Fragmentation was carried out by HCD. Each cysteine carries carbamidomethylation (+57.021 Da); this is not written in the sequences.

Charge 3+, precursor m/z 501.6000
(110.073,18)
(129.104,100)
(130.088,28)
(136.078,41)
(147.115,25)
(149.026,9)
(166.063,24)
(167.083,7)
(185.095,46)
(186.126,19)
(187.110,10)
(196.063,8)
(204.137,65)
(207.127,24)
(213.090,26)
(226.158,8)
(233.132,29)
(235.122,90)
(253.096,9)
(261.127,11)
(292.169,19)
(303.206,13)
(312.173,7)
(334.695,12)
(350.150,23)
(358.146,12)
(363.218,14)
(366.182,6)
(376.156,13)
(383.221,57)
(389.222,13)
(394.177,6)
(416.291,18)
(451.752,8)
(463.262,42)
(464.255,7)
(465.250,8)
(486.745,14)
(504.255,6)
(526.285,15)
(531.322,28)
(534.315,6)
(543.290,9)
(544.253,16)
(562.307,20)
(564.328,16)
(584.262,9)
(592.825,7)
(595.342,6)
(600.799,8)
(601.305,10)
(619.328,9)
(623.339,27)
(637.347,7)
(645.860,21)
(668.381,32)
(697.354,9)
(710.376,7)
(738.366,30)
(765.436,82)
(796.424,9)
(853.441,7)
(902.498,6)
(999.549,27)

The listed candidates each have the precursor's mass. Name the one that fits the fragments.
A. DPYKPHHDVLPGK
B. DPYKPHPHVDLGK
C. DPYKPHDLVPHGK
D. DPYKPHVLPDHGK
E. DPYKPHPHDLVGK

Answer: E

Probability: 99%
Peak identities: y1-H2O = 129.104; int. PH = 235.122; y7 = 765.436; y2 = 204.137; y7^2 = 383.221; a2 = 185.095; y12^3 = 463.262; Imm-Y = 136.078; y6 = 668.381; b6 = 738.366; int. PY-CO = 233.132; y5 = 531.322; y1-NH3 = 130.088; int. PYKPH = 623.339; y9 = 999.549; b2 = 213.090; y1 = 147.115; int. PH-CO = 207.127; int. PHD = 350.150; y11^2 = 645.860; int. PHDLV = 562.307; y2-H2O = 186.126; int. YK = 292.169; Imm-H = 110.073; y4 = 416.291; y10^2 = 564.328; b9^2 = 544.253; int. YKPH = 526.285; int. KPH = 363.218; b8^2 = 486.745; y3 = 303.206; b3 = 376.156; int. PYK = 389.222; b3-H2O = 358.146; y6^2 = 334.695; int. PY = 261.127; b5 = 601.305; y2-NH3 = 187.110; int. PHPHD = 584.262; int. PHDLVG = 619.328; int. PHPHDL = 697.354; int. HD = 253.096; y8^2 = 451.752; int. KP = 226.158; int. HDLV = 465.250; b10^2 = 600.799; y11-NH3^2 = 637.347; a6 = 710.376; y8 = 902.498; int. HDL = 366.182; b4 = 504.255